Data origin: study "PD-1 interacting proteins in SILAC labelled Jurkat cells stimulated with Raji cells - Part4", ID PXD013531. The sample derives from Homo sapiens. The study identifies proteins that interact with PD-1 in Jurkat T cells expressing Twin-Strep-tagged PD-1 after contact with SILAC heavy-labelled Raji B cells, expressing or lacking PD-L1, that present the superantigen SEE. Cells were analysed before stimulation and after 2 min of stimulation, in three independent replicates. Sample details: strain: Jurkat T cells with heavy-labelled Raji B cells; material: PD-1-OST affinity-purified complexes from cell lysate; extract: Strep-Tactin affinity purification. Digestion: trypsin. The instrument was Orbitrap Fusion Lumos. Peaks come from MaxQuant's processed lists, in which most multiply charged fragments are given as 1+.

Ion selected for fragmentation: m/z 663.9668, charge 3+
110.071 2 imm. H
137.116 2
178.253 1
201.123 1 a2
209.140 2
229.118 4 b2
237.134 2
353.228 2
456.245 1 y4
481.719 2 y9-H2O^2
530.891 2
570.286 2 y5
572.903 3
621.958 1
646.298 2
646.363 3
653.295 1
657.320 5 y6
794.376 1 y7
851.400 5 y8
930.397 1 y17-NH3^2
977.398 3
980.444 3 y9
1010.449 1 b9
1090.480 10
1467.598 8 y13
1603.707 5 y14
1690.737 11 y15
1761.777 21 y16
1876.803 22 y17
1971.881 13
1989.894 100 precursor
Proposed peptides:
- IDASK(+8)NEEDEGHSNSSPR(+10) (99%)
PTMs: a heavy SILAC label on K5 and a heavy SILAC label on R18; Elemental formula: C65[13C]12H122N20[15N]6O35; Calculated monoisotopic mass: 1988.8791 Da; Precursor error: -0.2 ppm; Share of listed intensity explained: 80%; Bond coverage: 11 of 17; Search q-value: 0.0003; Taxon: Homo sapiens; Measured neutral mass: 1988.879 Da; Order not shown by the fragments: N6-D9, S15-R18